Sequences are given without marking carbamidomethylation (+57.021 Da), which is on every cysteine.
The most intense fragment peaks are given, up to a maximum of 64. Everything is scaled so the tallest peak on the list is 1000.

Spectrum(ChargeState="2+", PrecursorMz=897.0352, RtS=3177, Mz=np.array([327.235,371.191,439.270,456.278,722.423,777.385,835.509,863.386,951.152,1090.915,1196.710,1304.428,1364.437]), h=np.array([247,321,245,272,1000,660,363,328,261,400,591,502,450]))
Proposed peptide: LEAGLLTFIIPSVLLGH - highly likely, 90%
PTMs: none
Theoretical neutral mass: 1792.0499 Da
Error: +3.3 ppm
Precursor neutral mass: 1792.056 Da
Fragment matches: 439.270 (y4), 722.423 (y7), 835.509 (y8), 1196.710 (y11), 371.191 (b4)

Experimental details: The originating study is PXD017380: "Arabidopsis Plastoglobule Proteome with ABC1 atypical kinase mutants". Sampled organism(s): Arabidopsis thaliana. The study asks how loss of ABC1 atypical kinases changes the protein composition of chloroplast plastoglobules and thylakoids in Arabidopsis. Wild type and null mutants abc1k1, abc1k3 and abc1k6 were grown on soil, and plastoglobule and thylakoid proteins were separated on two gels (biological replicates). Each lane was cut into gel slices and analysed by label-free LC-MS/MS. Conditions of this sample: strain: Col-0; time: 2.5 weeks growth; medium: soil, 16 hour photoperiod. Enzyme used for proteolysis: trypsin. MS used: Q Exactive.